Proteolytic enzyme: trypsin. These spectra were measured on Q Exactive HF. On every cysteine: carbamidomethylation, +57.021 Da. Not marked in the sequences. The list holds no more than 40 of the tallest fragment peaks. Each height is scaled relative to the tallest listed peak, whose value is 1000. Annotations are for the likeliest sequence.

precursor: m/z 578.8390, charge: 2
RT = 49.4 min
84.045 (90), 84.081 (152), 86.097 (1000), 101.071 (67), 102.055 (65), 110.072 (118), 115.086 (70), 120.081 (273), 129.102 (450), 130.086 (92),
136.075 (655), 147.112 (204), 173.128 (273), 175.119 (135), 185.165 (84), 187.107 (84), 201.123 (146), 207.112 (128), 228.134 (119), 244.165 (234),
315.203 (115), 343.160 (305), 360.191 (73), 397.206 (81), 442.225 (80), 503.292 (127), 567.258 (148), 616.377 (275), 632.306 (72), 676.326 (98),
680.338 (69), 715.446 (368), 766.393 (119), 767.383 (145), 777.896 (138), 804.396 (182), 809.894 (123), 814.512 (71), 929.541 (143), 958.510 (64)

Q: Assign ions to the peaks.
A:
86.097 L/I immonium
175.119 y1+
228.134 b2+
343.160 b3+
442.225 b4+
503.292 y5+
616.377 y6+
715.446 y7+
814.512 y8+
929.541 y9+

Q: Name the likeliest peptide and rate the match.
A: LNDVVIVSAAR (firm)

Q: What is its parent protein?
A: acetyl-CoA C-acetyltransferase (100117970, A0A7M7Q6S2), residues 21 to 31.

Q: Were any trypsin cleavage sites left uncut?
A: No missed sites.

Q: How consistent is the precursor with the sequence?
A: m/z (calc) = 578.8379; error = +2.0 ppm.